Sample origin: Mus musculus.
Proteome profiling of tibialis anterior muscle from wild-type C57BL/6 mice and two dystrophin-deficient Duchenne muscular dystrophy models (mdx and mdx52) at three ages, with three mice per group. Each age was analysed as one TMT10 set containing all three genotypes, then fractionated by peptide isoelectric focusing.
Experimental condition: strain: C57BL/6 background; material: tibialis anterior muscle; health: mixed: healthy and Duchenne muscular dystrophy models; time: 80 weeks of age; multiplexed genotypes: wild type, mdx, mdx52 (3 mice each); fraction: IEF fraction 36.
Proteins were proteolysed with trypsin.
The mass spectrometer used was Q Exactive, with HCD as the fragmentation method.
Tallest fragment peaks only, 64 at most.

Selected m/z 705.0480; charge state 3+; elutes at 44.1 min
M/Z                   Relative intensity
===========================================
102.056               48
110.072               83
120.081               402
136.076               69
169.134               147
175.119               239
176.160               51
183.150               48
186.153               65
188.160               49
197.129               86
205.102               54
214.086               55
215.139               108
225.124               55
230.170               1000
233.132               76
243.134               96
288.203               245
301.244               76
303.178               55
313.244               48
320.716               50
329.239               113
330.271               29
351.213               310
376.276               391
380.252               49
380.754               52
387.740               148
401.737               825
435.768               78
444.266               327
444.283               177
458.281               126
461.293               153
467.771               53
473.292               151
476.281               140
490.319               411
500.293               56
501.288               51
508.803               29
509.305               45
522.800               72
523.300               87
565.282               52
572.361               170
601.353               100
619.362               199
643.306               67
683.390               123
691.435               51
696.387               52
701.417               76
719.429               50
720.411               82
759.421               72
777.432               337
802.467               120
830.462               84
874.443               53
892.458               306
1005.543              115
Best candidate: VDK[TMT6plex]FM[Oxidation]IELDGTENK[TMT6plex] (99%)
Formula: C87[13C]8H155N19[15N]2O30S
Calculated monoisotopic mass: 2112.1179 Da
Intensity explained: 48%
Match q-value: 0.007
Protein match: Beta-enolase (Eno3, P21550)
Protein positions: 90-103
Species: Mus musculus
Measured neutral mass: 2112.122 Da
Residues whose order the peaks leave open: V1-K3, M5-E7
Peak assignments:
102.056,imm(E)
120.081,imm(F)
230.170,cleaved tag
351.213,b(4)-H2O++
376.276,y(1)
473.292,y(2)-NH3
490.319,y(2)
572.361,b(3)
601.353,y(3)-H2O
619.362,y(3)
691.435,a(4)
701.417,b(4)-H2O
719.429,b(4)
720.411,y(4)
759.421,y(5)-H2O
777.432,y(5)
802.467,b(5)-CH4SO
874.443,y(6)-H2O
892.458,y(6)
1005.543,y(7)